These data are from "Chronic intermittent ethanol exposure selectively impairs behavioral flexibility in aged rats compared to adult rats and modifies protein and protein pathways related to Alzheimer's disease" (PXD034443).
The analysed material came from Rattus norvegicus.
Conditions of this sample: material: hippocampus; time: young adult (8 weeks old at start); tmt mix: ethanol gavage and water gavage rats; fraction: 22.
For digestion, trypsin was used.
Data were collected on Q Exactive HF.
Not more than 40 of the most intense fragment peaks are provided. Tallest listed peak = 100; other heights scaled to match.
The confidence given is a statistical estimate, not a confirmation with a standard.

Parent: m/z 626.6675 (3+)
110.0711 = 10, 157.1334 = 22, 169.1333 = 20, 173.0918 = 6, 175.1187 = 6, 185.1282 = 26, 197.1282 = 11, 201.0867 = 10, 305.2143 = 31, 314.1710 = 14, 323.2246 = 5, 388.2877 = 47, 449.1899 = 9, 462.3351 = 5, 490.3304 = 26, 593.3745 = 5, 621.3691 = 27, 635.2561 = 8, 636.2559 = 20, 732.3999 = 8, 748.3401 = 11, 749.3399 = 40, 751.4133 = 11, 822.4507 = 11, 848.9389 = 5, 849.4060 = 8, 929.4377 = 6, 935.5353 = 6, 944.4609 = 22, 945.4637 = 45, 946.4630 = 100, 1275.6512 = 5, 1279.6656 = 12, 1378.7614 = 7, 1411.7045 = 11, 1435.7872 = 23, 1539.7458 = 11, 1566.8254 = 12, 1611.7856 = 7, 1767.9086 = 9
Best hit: IAEMGK(+304.21)PVLGENC(+57.02)R
Certainty: 0.99
Chemical formula: C73[13C]7H137N21[15N]2O24S2 | Calculated mass: 1876.9824 Da | Error: -0.9 ppm | Explained intensity: 22% | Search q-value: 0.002 | Species: Rattus norvegicus | Measured neutral mass: 1876.981 Da
Explained peaks: 175.1187 y1; 449.1899 y3; 635.2561 y5; 748.3401 y6; 944.4609 y8; 185.1282 b2; 314.1710 b3; 157.1334 a2; 305.2143 intact tag